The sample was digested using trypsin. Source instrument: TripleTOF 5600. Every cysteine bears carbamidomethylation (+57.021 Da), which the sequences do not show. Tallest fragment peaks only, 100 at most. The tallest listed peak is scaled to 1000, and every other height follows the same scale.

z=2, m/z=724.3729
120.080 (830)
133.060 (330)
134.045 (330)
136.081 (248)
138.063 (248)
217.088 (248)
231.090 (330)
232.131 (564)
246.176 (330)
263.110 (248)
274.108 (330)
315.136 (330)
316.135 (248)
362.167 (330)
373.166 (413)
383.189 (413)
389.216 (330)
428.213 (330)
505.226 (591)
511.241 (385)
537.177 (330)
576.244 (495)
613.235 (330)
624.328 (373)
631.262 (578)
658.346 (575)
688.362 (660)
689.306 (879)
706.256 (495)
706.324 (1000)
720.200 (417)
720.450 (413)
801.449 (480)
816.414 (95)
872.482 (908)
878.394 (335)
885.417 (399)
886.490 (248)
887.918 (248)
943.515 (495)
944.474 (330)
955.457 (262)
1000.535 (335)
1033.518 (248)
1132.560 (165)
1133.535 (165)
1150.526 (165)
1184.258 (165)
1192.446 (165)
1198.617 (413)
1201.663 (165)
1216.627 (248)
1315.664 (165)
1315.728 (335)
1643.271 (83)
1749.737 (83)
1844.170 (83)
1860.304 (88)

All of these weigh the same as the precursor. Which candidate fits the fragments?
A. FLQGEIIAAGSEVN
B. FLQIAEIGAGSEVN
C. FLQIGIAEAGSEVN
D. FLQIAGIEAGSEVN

A

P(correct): 99%
Explained peaks:
120.080,immonium F
133.060,y1
232.131,y2
373.166,int. GSEV
389.216,b3
428.213,int. LQGE
505.226,y5
688.362,b6
801.449,b7
872.482,b8
943.515,b9
1000.535,b10
1198.617,b12-18
1216.627,b12
1315.664,b13